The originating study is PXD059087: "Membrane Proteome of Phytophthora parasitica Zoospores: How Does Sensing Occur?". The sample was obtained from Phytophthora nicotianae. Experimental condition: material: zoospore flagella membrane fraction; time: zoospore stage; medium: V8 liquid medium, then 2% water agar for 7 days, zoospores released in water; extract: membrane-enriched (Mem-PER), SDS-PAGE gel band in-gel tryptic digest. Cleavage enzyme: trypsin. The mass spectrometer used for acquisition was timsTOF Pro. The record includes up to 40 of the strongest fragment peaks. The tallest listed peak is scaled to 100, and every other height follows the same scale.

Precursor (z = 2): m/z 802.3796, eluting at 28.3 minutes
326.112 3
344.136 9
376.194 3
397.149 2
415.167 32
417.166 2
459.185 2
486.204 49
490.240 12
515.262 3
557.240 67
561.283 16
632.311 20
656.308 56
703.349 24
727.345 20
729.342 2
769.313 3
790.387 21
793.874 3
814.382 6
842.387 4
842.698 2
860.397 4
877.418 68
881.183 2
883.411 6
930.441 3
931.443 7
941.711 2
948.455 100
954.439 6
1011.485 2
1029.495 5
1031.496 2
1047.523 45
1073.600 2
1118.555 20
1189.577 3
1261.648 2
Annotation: 376.194 [y3 +NSR] | 490.240 [y4 +N] | 561.283 [y5 +A] | 632.311 [y6 +A] | 703.349 [y7 +A] | 790.387 [y8 +S] | 877.418 [y9 +S] | 948.455 [y10 +A] | 1047.523 [y11 +V] | 1118.555 [y12 +A] | 1189.577 [y13 +A] | 415.167 [b4] | 486.204 [b5 +A] | 557.240 [b6 +A] | 656.308 [b7 +V] | 727.345 [b8 +A] | 814.382 [b9 +S] | 860.397 [y9-NH3] | 930.441 [y10-H2O] | 1029.495 [y11-H2O] | 515.262 [y11-H2O++] | 326.112 [b3-H2O] | 397.149 [b4-H2O] | 883.411 [b10-H2O] | 954.439 [b11-H2O] | 793.874 [prec-NH3++]
Interpretation: C(+39.99)TVAAAVASSAAANNSR, 0.70
Measured neutral mass: 1602.745 Da